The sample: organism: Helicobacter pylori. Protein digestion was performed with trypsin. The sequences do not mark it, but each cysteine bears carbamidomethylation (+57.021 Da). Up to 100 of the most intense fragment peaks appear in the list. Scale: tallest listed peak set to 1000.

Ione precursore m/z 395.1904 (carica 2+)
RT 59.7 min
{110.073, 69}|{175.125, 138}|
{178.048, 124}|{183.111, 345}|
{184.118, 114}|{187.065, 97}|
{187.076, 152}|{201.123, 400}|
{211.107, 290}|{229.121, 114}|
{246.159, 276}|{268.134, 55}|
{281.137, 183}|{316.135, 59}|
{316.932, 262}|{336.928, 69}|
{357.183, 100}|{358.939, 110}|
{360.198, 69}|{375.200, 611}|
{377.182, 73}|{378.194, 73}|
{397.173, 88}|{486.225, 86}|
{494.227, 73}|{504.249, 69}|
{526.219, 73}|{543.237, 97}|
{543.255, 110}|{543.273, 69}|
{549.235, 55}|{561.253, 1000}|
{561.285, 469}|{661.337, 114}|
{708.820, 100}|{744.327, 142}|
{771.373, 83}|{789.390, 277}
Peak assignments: 201.123 (a2); 211.107 (b2-H2O); 229.121 (b2); 246.159 (y2); 268.134 (b3-H2O); 281.137 (y5++); 357.183 (y3-H2O); 375.200 (y3); 397.173 (b4-H2O); 486.225 (y4-H2O); 504.249 (y4); 526.219 (b5-H2O); 543.255 (y5-H2O)
Putative peptide: EVGEEAR (95%)
Molecular formula: C31H52N10O14 | Mass error: -0.3 ppm | Explained intensity: 37% | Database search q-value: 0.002 | Measured neutral mass: 788.366 Da | Order taken from the database: E1-V2, A6-R7